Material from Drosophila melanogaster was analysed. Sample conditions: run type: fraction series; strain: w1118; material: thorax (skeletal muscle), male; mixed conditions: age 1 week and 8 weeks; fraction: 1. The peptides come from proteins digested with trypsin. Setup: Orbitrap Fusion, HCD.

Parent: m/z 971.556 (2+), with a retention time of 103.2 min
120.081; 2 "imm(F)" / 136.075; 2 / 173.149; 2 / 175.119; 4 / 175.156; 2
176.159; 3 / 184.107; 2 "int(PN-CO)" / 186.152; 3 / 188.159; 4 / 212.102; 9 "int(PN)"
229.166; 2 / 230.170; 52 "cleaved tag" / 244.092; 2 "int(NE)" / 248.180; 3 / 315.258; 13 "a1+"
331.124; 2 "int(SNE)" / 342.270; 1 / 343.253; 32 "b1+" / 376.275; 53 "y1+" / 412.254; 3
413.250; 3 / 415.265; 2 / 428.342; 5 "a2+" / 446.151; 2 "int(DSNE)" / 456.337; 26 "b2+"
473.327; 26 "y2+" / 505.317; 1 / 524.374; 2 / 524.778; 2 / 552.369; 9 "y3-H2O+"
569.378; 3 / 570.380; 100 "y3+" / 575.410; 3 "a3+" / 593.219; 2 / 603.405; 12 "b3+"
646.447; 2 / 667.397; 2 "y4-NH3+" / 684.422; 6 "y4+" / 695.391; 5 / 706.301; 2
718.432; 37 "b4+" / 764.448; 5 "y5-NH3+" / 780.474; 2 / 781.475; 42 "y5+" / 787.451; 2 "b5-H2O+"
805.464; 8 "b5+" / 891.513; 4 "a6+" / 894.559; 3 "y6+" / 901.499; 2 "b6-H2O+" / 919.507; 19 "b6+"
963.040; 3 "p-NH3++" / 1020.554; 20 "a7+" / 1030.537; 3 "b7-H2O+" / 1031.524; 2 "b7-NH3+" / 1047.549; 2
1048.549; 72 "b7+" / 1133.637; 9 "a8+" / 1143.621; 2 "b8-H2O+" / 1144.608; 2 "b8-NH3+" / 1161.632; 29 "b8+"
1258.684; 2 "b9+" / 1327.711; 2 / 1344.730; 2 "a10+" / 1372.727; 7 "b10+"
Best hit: [+229.1629]-LLFDSNEIPNPPK[+229.1629] - 0.99
Chemical formula: C84[13C]8H146N18[15N]2O25 | Intensity explained: 92% | Neutral mass: 1941.097 Da | Residues whose order the peaks leave open: none